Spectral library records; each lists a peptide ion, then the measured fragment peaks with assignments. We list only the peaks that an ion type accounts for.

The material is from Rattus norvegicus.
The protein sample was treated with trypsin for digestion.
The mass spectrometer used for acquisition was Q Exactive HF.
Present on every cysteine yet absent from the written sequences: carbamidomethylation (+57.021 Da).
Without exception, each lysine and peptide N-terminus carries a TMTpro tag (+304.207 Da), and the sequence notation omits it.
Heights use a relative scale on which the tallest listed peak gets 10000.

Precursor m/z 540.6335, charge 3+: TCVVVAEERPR
[
mz 175.119; relInt 1395; assignment y1
mz 272.172; relInt 2055; assignment y2
mz 305.214; relInt 1304; assignment cleaved tag
mz 406.262; relInt 2075; assignment b1
mz 548.281; relInt 1378; assignment b2-18
mz 557.315; relInt 5065; assignment y4
mz 566.292; relInt 8198; assignment b2
mz 637.366; relInt 1957; assignment a3
mz 665.360; relInt 10000; assignment b3
mz 669.331; relInt 1857; assignment y5-17
mz 740.368; relInt 6125; assignment y6-17
mz 757.394; relInt 3343; assignment y6
mz 764.428; relInt 5496; assignment b4
mz 839.436; relInt 2291; assignment y7-17
mz 856.463; relInt 1954; assignment y7
]
Assignment confidence: 0.99

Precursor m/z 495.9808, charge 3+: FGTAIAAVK
[
mz 120.081; relInt 297; assignment F immonium
mz 305.214; relInt 789; assignment cleaved tag
mz 451.320; relInt 7065; assignment y1
mz 452.282; relInt 400; assignment b1
mz 509.304; relInt 357; assignment b2
mz 550.388; relInt 2729; assignment y2
mz 592.341; relInt 1959; assignment b3-18
mz 610.352; relInt 2340; assignment b3
mz 621.425; relInt 1760; assignment y3
mz 653.394; relInt 787; assignment a4
mz 663.378; relInt 1593; assignment b4-18
mz 674.452; relInt 303; assignment y4-18
mz 681.389; relInt 10000; assignment b4
mz 692.462; relInt 1213; assignment y4
mz 794.473; relInt 2328; assignment b5
mz 865.509; relInt 936; assignment b6
mz 936.547; relInt 401; assignment b7
]
Assignment confidence: 0.99

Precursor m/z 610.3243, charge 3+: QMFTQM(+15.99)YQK
[
mz 120.081; relInt 4470; assignment F immonium
mz 136.076; relInt 2645; assignment Y immonium
mz 305.214; relInt 5218; assignment cleaved tag
mz 433.273; relInt 4285; assignment b1
mz 451.320; relInt 10000; assignment y1
mz 562.352; relInt 7840; assignment y2-17
mz 564.313; relInt 5350; assignment b2
mz 711.382; relInt 3004; assignment b3
]
Assignment confidence: 0.95

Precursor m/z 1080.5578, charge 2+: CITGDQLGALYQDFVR
[
mz 175.119; relInt 2953; assignment y1
mz 305.214; relInt 1127; assignment cleaved tag
mz 421.255; relInt 6052; assignment y3
mz 437.250; relInt 1072; assignment a1
mz 465.244; relInt 4963; assignment b1
mz 536.282; relInt 776; assignment y4
mz 550.334; relInt 1296; assignment a2
mz 578.329; relInt 2548; assignment b2
mz 664.341; relInt 926; assignment y5
mz 679.377; relInt 1901; assignment b3
mz 827.404; relInt 1600; assignment y6
mz 851.424; relInt 4690; assignment b5
mz 940.488; relInt 1307; assignment y7
mz 979.483; relInt 2557; assignment b6
mz 1011.526; relInt 1011; assignment y8
mz 1068.547; relInt 3750; assignment y9
mz 1071.552; relInt 1209; assignment prec-18^2
mz 1092.568; relInt 1814; assignment b7
mz 1149.589; relInt 2320; assignment b8
mz 1181.631; relInt 1990; assignment y10
mz 1220.626; relInt 2711; assignment b9
mz 1292.664; relInt 2006; assignment y11-17
mz 1309.690; relInt 10000; assignment y11
mz 1333.710; relInt 1456; assignment b10
mz 1424.716; relInt 1093; assignment y12
mz 1481.738; relInt 3504; assignment y13
mz 1582.786; relInt 4506; assignment y14
mz 1695.870; relInt 2394; assignment y15
mz 1739.858; relInt 717; assignment b13
]
Assignment confidence: 0.99